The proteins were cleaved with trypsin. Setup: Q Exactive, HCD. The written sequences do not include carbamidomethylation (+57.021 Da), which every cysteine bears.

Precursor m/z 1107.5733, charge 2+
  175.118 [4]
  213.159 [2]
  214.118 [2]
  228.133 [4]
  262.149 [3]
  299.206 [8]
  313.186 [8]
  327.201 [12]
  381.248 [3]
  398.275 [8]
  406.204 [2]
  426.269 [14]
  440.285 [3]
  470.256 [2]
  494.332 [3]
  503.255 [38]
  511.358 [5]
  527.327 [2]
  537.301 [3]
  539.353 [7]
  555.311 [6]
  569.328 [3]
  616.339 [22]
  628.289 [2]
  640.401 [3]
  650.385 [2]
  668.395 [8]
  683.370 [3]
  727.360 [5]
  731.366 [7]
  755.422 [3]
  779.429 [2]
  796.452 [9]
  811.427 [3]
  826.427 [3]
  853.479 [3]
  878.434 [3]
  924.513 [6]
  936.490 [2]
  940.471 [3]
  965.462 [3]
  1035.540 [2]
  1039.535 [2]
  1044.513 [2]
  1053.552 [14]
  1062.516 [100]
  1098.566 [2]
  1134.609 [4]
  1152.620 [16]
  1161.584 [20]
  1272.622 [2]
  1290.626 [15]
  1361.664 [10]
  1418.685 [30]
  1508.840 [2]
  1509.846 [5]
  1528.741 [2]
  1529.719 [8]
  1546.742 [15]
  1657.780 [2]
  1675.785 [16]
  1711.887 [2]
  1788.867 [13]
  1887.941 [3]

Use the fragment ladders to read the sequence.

The precursor's neutral mass is 2213.132 Da, given m/z 1107.5733 and charge 2+.

Stepping through the y ions from the C-terminus, beginning from water plus a proton (19.018):
y1 175.118: +156.100 = R
y2 262.149: +87.031 = S
y4 406.204: +144.055 = a gap that fits G + S (order open)
y5 503.255: +97.051 = P
y6 616.339: +113.084 = L/I
y7 731.366: +115.027 = D
y8 878.434: +147.068 = F
y9 965.462: +87.028 = S
y10 1062.516: +97.054 = P
y11 1161.584: +99.068 = V
y12 1290.626: +129.042 = E
y13 1361.664: +71.038 = A
y14 1418.685: +57.021 = G
y15 1546.742: +128.057 = Q
y16 1675.785: +129.043 = E
y17 1788.867: +113.082 = L/I
y18 1887.941: +99.074 = V
From the last y ion to the whole peptide (MH+): 326.20 = a stretch of undetermined residues

Starting from a proton (1.007), the b series reads from the N-terminus:
b? 228.133: +227.126 = a gap that fits A + R, or L/I + N, or Q + V (order open)
b? 327.201: +99.068 = V
b? 426.269: +99.068 = V
b? 539.353: +113.084 = L/I
b? 668.395: +129.042 = E
b? 796.452: +128.057 = Q
b? 853.479: +57.027 = G
b? 924.513: +71.034 = A
b? 1053.552: +129.039 = E
b? 1152.620: +99.068 = V
b? 1711.887: +559.267 = a stretch of undetermined residues

That gives (227.126 Da)VVLEQGAEVPSFDLP(144.055 Da)SR; these steps do not settle the rest. I and L are not distinguished.

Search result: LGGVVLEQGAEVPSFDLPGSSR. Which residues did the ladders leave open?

LGG accounts for the 227.126 gap (calc. 227.127).
GS accounts for the 144.055 gap (calc. 144.053).
Peptide mass: 2213.133 Da (calculated).

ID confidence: very high, 99%
Fragment ions:
175.118	y1
262.149	y2
406.204	y4
503.255	y5
616.339	y6
731.366	y7
878.434	y8
965.462	y9
1062.516	y10
1161.584	y11
1290.626	y12
1361.664	y13
1418.685	y14
1546.742	y15
1675.785	y16
1788.867	y17
1887.941	y18
228.133	b3
327.201	b4
426.269	b5
539.353	b6
668.395	b7
796.452	b8
853.479	b9
924.513	b10
1053.552	b11
1152.620	b12
1711.887	b17
1044.513	y10-H2O
1272.622	y12-H2O
1528.741	y15-H2O
1529.719	y15-NH3
1657.780	y16-H2O
650.385	b7-H2O
779.429	b8-NH3
1035.540	b11-H2O
1134.609	b12-H2O
299.206	a4
398.275	a5
511.358	a6
640.401	a7
1098.566	p-H2O^2+
213.159	internal VL
214.118	internal GGV
313.186	internal GGVV
470.256	internal VLEQ